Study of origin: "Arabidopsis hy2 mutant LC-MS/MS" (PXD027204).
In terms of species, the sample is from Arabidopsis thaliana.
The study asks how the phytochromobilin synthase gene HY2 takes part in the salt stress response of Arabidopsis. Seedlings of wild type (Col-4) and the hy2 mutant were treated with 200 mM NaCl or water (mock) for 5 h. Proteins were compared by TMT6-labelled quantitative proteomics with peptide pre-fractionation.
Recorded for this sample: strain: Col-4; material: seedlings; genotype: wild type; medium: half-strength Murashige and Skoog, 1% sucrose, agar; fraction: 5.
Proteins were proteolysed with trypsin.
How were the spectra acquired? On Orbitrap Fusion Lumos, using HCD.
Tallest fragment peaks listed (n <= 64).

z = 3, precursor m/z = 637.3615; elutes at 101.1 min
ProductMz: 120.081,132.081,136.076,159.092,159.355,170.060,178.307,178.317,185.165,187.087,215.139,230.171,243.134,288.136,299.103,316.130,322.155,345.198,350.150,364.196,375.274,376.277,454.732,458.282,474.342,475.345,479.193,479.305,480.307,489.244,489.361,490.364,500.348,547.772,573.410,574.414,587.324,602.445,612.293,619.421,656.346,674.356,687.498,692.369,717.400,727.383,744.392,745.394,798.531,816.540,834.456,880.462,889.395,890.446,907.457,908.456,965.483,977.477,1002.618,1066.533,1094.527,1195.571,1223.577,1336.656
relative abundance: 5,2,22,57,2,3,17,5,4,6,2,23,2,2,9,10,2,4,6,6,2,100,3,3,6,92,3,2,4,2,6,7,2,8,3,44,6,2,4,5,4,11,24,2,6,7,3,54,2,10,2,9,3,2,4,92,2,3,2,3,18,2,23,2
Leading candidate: (+229.16)-DIESAYWELVVK(+229.16)
Reliability: very high, 99%
Modified residues: a TMT 6/10/11-plex tag on the N-terminus and a TMT 6/10/11-plex tag on K12
Elemental formula: C84[13C]8H142N16[15N]2O25
Calculated mass: 1909.0603 Da
Bond coverage: 11 of 11
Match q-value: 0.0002
Precursor neutral mass: 1909.063 Da
Fragment assignments: 376.277 (y1), 475.345 (y2), 574.414 (y3), 687.498 (y4), 816.540 (y5), 1002.618 (y6), 345.198 (b1), 458.282 (b2), 587.324 (b3), 674.356 (b4), 745.394 (b5), 908.456 (b6), 1223.577 (b8), 1336.656 (b9), 798.531 (y5-H2O), 656.346 (b4-H2O), 727.383 (b5-H2O), 890.446 (b6-H2O), 717.400 (a5), 880.462 (a6), 215.139 (internal-IE-CO), 243.134 (internal-IE), 288.136 (internal-WE-CO), 316.130 (internal-WE), 322.155 (internal-YW-CO), 350.150 (internal-YW), 479.193 (internal-YWE), 136.076 (imm. Y), 159.092 (imm. W), 230.171 (cleaved tag)